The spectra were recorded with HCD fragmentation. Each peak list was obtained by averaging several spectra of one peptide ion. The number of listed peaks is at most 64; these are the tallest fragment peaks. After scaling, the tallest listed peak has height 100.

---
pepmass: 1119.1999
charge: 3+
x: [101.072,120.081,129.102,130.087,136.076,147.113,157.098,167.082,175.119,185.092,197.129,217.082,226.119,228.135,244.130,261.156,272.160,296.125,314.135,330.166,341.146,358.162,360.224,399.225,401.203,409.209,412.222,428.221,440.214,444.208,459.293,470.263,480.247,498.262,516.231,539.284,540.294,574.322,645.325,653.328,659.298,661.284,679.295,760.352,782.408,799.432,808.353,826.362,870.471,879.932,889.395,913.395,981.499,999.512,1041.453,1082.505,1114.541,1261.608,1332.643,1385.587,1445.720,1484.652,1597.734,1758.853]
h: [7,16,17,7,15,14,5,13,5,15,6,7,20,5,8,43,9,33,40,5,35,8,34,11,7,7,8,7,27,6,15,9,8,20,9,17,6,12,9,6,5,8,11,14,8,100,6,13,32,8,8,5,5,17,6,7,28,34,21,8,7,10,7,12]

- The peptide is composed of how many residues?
  It contains 30 residues.

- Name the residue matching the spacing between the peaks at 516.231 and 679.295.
  The step is 163.064; tyrosine (Y) has residue mass 163.063 and matches it.

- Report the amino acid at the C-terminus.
  Lysine [K].

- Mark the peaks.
  y1 +K (147.113) | y2 +N (261.156) | y3 +V (360.224) | y4 +V (459.293) | y5 +D (574.322) | y7 +PQ (799.432) | y8 +A (870.471) | y9 +E (999.512) | y10 +D (1114.541) | y11 +F (1261.608) | y12 +A (1332.643) | y13 +L (1445.720) | y16 +PSE (1758.853) | y16(2+) (879.932) | b3 +SAL (272.160) | b4 +E (401.203) | b5 +D (516.231) | b6 +Y (679.295) | b7 +F (826.362) | b8 +S (913.395) | b9 +Q (1041.453) | b12 +SEQ (1385.587) | b13 +V (1484.652) | b14 +L (1597.734) | y1-H2O (129.102) | y1-NH3 (130.087) | y2-NH3 (244.130) | y7-NH3 (782.408) | y9-H2O (981.499) | b6-H2O (661.284) | b7-H2O (808.353) | internal PS-CO (157.098) | internal PS-H2O (167.082) | internal PS (185.092) | internal SE (217.082) | internal PQ (226.119) | internal QV (228.135) | internal PSE-H2O (296.125) | internal PSE (314.135) | internal SEL (330.166) | internal PQD (341.146) | internal LED (358.162) | internal DVVN (428.221) | internal PQDV (440.214) | internal SEQV (444.208) | internal EQVL (470.263) | internal PSELA (498.262) | internal PQDVV (539.284) | internal PSELAF (645.325) | internal PQDVVN (653.328) | immonium Q (101.072) | immonium F (120.081) | immonium Y (136.076) | internal PQDVV+i (540.294)

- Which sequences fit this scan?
  - SALEDYFSQSEQVLPSELAFDEAPQDVVNK (confidence 0.99)

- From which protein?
  HTH-type transcriptional regulator RpiR (rpiR, P0ACS7), residues 81 to 110.

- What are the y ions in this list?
  y1, y2, y3, y4, y5, y7, y8, y9, y10, y11, y12, y13 and y16.

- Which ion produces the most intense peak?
  m/z 799.432 is labelled y7, which refers to the last 7 residues (PQDVVNK), charge 1+.